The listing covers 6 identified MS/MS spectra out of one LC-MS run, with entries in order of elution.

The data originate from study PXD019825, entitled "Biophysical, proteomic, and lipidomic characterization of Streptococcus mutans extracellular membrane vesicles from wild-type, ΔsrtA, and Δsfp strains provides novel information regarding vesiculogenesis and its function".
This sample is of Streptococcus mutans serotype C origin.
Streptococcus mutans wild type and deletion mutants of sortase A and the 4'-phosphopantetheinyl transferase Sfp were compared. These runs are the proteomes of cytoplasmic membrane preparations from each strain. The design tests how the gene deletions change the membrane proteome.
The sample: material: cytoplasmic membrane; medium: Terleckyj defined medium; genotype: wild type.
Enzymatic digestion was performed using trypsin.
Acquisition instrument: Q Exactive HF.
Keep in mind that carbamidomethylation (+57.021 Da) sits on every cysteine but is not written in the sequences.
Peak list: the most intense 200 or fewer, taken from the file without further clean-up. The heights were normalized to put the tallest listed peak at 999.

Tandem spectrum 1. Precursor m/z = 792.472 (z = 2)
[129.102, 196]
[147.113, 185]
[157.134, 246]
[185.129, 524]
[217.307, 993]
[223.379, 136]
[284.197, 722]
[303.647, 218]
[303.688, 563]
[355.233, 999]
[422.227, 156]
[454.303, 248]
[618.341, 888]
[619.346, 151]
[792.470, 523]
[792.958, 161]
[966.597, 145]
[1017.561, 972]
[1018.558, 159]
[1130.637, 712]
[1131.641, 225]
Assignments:
ion	m/z
y1	147.113
y4	422.227
y6	618.341
y10	1017.561
y11	1130.637
b2	185.129
b3	284.197
b4	355.233
b5	454.303
b10	966.597
y1-18	129.102
a2	157.134
parent^2	792.470
y6 13C	619.346
y10 13C	1018.558
y11 13C	1131.641
Proposed peptides:
1. AIVAVLGKDVPVSSTK: secure
PTMs: none | Molecular formula: C71H126N18O22 | Matched intensity: 77%

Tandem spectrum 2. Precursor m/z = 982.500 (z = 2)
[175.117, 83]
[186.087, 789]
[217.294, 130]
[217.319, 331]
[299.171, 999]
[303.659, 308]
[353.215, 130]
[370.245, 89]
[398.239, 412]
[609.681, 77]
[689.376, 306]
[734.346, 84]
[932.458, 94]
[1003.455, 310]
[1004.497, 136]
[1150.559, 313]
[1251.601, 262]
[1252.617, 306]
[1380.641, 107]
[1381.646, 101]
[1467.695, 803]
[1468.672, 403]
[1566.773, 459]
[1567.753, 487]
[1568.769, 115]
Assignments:
ion	m/z
y1	175.117
y6	689.376
y8	932.458
y10	1150.559
y11	1251.601
y12	1380.641
y13	1467.695
y13^2	734.346
y14	1566.773
b2	186.087
b3	299.171
b4	398.239
a4	370.245
y12 13C	1381.646
Proposed peptides:
1. ANLVVSETFANEGPTMKR: secure
PTMs: none | Molecular formula: C84H138N24O28S | Matched intensity: 64%

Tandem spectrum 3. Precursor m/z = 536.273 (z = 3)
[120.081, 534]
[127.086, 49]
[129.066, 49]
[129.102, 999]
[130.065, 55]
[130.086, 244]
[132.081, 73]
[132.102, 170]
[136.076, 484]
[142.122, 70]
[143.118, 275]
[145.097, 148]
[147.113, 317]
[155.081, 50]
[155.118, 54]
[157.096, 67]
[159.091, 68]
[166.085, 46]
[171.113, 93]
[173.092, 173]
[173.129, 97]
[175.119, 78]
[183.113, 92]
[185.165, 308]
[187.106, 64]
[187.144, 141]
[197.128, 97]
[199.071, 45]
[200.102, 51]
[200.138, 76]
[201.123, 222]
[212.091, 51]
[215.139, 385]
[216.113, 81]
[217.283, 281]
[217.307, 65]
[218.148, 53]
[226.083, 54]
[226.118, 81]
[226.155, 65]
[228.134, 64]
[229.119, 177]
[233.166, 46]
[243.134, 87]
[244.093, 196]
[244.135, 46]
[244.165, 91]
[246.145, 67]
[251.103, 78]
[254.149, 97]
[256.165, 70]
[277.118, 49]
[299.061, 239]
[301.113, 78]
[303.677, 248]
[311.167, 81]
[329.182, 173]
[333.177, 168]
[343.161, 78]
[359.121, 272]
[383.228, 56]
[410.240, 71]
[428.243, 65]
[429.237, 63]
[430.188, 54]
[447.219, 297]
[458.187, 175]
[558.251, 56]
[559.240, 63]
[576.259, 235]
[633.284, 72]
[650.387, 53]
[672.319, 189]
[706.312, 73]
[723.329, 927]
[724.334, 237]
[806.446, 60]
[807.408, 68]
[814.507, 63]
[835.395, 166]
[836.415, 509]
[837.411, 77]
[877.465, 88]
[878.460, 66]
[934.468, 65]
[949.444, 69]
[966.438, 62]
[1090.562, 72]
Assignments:
ion	m/z
y1	147.113
y3	333.177
y4	447.219
y5	576.259
y6	723.329
y7	836.415
b2	215.139
b4	429.237
b6	672.319
y1-18	129.102
y1-17	130.086
y4-17	430.188
y5-18	558.251
y5-17	559.240
b2-18	197.128
a2	187.144
internal-ENG	301.113
internal-VDQ	343.161
internal-DQD	359.121
internal-VDQD	458.187
imm. F	120.081
y6 13C	724.334
y7 13C	837.411
Proposed peptides:
1. ITVDQDVIFENGEK: secure
PTMs: none | Molecular formula: C70H111N17O26 | Matched intensity: 48%

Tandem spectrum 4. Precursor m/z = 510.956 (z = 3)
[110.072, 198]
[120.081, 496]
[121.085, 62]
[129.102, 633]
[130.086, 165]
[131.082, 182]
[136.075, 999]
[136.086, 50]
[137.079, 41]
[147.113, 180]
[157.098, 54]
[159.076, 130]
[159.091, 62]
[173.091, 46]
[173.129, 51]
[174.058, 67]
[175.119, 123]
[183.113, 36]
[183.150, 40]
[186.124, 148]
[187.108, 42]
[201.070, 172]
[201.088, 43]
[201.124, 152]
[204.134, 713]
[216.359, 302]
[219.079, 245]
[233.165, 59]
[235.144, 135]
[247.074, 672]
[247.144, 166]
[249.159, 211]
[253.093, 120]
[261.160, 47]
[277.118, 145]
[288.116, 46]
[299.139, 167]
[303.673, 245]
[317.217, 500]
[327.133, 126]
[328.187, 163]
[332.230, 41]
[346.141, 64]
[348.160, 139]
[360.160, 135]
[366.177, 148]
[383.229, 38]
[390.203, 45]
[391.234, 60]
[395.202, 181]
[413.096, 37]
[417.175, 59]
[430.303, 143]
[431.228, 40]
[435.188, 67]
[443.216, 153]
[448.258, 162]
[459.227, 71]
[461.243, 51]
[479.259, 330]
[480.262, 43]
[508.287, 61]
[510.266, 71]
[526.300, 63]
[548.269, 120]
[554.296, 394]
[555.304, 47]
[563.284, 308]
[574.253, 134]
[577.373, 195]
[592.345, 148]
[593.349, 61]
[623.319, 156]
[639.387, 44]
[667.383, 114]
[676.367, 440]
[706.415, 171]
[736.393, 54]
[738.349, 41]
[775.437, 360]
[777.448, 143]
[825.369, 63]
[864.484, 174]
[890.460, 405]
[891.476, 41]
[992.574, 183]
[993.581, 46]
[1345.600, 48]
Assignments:
ion	m/z
y1	147.113
y2	204.134
y3	317.217
y4	430.303
y5	577.373
y6	706.415
y7	777.448
y8	864.484
b3	391.234
b4	554.296
b5	667.383
y1-18	129.102
y1-17	130.086
y2-18	186.124
y2-17	187.108
a4	526.300
a5	639.387
internal-EFL	390.203
internal-SAEF	435.188
internal-AEFL	461.243
imm. F	120.081
imm. Y	136.075
imm. F 13C	121.085
imm. Y 13C	137.079
b4 13C	555.304
Proposed peptides:
1. KVYYISAEFLIGK: secure
PTMs: none | Molecular formula: C75H115N15O19 | Matched intensity: 40%
Probable second peptide in the scan: HDILILSDDIYGR [z=3] - y1 175.119, b2 253.093, b3 366.177, y3 395.202, b4 479.259, y4 508.287, b5 592.345, y5 623.319, y7 825.369

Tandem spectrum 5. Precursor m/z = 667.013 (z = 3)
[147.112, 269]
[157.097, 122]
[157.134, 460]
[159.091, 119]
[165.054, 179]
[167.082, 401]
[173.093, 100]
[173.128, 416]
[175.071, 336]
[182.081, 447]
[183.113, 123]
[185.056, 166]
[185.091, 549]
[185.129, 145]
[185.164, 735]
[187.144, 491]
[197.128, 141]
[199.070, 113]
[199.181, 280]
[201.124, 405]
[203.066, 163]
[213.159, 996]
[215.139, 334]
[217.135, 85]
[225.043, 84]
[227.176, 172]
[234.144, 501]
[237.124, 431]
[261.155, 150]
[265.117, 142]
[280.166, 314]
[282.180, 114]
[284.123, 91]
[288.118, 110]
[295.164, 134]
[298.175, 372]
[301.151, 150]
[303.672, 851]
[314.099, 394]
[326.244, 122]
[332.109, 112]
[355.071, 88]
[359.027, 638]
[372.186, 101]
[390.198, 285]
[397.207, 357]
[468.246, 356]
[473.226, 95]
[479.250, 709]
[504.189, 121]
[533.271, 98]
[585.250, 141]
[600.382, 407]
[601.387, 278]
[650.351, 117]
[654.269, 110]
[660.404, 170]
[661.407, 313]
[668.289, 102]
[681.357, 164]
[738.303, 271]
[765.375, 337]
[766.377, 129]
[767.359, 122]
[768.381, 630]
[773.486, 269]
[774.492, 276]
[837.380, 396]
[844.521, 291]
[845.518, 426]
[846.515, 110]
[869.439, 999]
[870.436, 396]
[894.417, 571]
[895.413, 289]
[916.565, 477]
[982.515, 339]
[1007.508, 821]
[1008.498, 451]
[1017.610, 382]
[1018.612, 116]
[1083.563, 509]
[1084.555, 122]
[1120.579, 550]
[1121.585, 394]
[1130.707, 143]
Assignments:
ion	m/z
y1	147.112
y2	234.144
y3	397.207
y4	468.246
y6	681.357
y7	768.381
y8	869.439
y9	982.515
y10	1083.563
b2	203.066
b3	332.109
b5	504.189
y10-18^2	533.271
b2-18	185.056
b3-18	314.099
b6-18	585.250
a2	175.071
internal-SEA	288.118
internal-SNV	301.151
internal-SNVA	372.186
y8 13C	870.436
Proposed peptides:
1. DSEATVSLLTITSNVAYSK: secure
PTMs: none | Molecular formula: C86H143N21O33 | Matched intensity: 24%

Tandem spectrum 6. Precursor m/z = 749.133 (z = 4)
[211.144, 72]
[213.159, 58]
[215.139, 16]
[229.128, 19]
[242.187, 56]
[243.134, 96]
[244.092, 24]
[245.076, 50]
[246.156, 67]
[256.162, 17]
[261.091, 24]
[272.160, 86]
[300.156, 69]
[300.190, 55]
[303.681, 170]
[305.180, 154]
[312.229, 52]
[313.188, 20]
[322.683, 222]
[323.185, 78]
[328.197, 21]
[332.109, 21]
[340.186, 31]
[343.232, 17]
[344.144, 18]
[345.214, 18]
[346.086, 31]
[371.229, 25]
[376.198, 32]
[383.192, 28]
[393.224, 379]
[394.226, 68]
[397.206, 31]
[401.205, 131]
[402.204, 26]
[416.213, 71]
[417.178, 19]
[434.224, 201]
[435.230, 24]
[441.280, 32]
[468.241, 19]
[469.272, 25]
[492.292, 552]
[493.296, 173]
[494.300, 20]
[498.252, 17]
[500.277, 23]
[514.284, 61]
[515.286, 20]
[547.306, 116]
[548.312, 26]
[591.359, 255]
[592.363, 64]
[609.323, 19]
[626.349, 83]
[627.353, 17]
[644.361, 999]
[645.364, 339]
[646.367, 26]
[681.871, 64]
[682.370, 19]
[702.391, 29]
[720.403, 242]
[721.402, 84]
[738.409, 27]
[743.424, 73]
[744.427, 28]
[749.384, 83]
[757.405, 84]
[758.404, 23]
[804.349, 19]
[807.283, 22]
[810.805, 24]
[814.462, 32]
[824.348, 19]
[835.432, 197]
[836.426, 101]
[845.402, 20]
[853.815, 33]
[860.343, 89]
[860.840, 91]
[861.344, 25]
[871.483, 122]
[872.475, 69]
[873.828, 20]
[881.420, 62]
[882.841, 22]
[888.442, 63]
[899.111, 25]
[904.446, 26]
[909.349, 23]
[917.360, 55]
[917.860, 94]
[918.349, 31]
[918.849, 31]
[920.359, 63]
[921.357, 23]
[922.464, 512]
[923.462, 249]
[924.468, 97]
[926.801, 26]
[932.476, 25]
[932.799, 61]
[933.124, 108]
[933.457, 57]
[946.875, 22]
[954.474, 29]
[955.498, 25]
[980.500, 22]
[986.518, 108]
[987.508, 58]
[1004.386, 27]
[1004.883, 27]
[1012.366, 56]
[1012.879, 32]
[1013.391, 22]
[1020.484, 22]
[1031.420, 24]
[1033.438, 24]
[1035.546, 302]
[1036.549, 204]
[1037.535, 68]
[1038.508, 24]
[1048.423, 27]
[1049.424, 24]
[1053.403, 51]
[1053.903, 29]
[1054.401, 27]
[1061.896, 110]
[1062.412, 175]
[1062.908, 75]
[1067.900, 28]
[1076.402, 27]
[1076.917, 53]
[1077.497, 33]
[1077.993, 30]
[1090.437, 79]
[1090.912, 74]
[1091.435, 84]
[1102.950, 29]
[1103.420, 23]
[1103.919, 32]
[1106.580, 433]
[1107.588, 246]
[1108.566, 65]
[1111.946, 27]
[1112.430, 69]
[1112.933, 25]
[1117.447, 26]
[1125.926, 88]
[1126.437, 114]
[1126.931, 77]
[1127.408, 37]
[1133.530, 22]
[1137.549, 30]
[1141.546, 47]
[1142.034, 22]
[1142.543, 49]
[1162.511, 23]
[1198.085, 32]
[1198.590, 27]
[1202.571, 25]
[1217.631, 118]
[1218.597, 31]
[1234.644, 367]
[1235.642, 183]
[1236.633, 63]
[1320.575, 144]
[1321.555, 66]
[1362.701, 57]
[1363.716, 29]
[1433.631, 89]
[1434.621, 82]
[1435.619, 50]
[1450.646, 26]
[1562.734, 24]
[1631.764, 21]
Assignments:
ion	m/z
y2	246.156
y3	393.224
y4	492.292
y5	591.359
y6	720.403
y7	835.432
y8	922.464
y9	1035.546
y10	1106.580
y11	1234.644
y12^2	681.871
y13^2	738.409
y17^2	954.474
y19^2	1077.497
y20^2	1141.546
y21^2	1198.085
y25^3	932.476
b3	300.190
b15	1631.764
b21^2	1137.549
y2-17	229.128
y3-17	376.198
y6-18	702.391
y8-18	904.446
y11-17	1217.631
b9-18^2	469.272
internal-TGL	272.160
internal-GLE	300.156
internal-QAL	313.188
internal-KQA	328.197
internal-SDE	332.109
internal-DDL	344.144
internal-DDD	346.086
internal-ELK	371.229
internal-TGLE	401.205
internal-LKQA	441.280
y3 13C	394.226
y4 13C	493.296
y4 13C2	494.300
y5 13C	592.363
y12^2 13C	682.370
y6 13C	721.402
y8 13C	923.462
y8 13C2	924.468
y9 13C	1036.549
y19^2 13C	1077.993
y10 13C	1107.588
y21^2 13C	1198.590
y11 13C	1235.642
Proposed peptides:
1. VVTGLELKDMSDDDLKQALSDEVVFAR: secure
PTMs: none | Molecular formula: C129H213N33O46S | Matched intensity: 43%